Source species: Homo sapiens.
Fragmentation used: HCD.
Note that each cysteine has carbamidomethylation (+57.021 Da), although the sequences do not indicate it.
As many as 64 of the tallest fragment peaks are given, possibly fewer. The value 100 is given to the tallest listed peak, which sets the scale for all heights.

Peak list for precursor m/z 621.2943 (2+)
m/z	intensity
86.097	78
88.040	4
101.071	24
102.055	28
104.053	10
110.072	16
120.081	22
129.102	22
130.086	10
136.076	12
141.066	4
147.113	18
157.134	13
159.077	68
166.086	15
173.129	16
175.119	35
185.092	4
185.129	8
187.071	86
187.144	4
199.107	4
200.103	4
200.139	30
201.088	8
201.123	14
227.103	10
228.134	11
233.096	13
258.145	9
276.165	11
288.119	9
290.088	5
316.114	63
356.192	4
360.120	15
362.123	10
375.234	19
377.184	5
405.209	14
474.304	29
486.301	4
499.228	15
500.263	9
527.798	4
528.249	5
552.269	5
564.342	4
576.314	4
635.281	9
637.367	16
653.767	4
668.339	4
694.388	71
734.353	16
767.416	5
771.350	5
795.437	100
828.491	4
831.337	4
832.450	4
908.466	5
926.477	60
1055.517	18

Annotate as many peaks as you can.
88.040 = a1 | 102.055 = Imm-E | 104.053 = Imm-M | 136.076 = Imm-Y | 159.077 = a2 | 173.129 = int(VT-CO) | 175.119 = y1 | 187.071 = b2 | 201.088 = int(AE) | 201.123 = int(VT) | 233.096 = int(MT) | 276.165 = y2 | 288.119 = a3 | 316.114 = b3 | 375.234 = y3 | 474.304 = y4 | 637.367 = y5 | 694.388 = y6 | 795.437 = y7 | 908.466 = y8-H2O | 926.477 = y8 | 1055.517 = y9

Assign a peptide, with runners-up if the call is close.
DAEMTGYVVTR (confident)

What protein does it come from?
Mitogen-activated protein kinase 13 (MAPK13, O15264), residues 176 to 186.